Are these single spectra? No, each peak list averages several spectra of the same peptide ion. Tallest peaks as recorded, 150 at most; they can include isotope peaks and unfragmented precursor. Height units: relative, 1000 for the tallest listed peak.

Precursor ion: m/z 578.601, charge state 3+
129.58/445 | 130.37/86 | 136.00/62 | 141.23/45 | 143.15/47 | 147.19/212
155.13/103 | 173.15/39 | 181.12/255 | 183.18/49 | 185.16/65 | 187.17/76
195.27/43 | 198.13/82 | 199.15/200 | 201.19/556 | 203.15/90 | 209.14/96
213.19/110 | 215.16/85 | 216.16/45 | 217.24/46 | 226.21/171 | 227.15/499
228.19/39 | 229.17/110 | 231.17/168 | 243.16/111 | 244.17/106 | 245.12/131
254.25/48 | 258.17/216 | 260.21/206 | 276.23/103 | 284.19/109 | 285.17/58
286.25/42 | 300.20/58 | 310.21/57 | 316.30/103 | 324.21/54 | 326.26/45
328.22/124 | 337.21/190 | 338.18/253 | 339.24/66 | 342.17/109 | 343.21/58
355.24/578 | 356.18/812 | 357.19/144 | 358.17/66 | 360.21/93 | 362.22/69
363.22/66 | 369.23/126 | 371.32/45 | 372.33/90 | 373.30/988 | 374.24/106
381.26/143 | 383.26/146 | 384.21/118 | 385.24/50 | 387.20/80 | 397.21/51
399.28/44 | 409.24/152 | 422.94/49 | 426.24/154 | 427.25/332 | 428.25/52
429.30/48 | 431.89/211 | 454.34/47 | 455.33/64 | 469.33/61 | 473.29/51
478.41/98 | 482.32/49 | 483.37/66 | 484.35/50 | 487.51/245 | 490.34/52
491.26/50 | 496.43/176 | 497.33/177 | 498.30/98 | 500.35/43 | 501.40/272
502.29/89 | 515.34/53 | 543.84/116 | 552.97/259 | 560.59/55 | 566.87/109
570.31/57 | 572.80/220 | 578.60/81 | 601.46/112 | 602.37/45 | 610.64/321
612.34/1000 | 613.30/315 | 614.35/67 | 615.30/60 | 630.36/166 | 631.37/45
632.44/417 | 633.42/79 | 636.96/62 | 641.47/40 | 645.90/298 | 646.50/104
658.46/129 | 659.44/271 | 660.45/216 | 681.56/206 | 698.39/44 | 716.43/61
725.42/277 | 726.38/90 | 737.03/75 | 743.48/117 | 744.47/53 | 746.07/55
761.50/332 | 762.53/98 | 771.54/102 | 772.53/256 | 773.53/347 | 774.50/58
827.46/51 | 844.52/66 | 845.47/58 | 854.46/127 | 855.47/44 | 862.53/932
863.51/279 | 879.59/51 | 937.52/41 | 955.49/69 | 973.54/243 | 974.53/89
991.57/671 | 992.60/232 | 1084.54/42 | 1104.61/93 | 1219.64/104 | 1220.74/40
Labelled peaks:
m/z 147.19: y1 +K
m/z 276.23: y2 +E
m/z 373.30: y3 +P
m/z 501.40: y4 +K
m/z 632.44: y5 +M
m/z 761.50: y6 +E
m/z 381.26: y6(2+)
m/z 862.53: y7 +T
m/z 431.89: y7(2+)
m/z 991.57: y8 +E
m/z 496.43: y8(2+)
m/z 1104.61: y9 +I
m/z 552.97: y9(2+)
m/z 1219.64: y10 +D
m/z 610.64: y10(2+)
m/z 645.90: y11(2+) +A
m/z 746.07: y13(2+) +EA
m/z 515.34: b5
m/z 630.36: b6 +D
m/z 372.33: b7(2+) +I
m/z 973.54: b9 +ET
m/z 483.37: y4-18
m/z 226.21: b2-18
m/z 227.15: b2-17
m/z 426.24: b4-18
m/z 427.25: b4-17
m/z 612.34: b6-18
m/z 725.42: b7-18
m/z 854.46: b8-18
m/z 955.49: b9-18
m/z 478.41: b9-18(2+)
m/z 1084.54: b10-18
m/z 355.24: b3-18 or y3-18
m/z 487.51: b9(2+) or y8-18(2+)
m/z 681.56: y12(2+) or b12(2+)
m/z 743.48: b7 or y6-18
m/z 572.80: precursor-18(3+)
m/z 374.24: y3 isotope
m/z 428.25: b4-17 isotope
m/z 502.29: y4 isotope
m/z 613.30: b6-18 isotope
m/z 631.37: b6 isotope
m/z 633.42: y5 isotope
m/z 726.38: b7-18 isotope
m/z 762.53: y6 isotope
m/z 863.51: y7 isotope
m/z 974.53: b9 isotope
m/z 992.60: y8 isotope
m/z 1220.74: y10 isotope
Best match: QDEAADIETEMKPEK
Reliability: secure
Modified residues: none
Molecular formula: C71H116N18O30S
Calculated monoisotopic mass: 1732.7825 Da
Matched intensity: 52%
Cleavages seen: 12 of 14

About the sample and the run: Sample organism: Zea mays. The experiment used HCD for fragmentation. Fragments were measured at unit resolution, so match them within 0.5 m/z.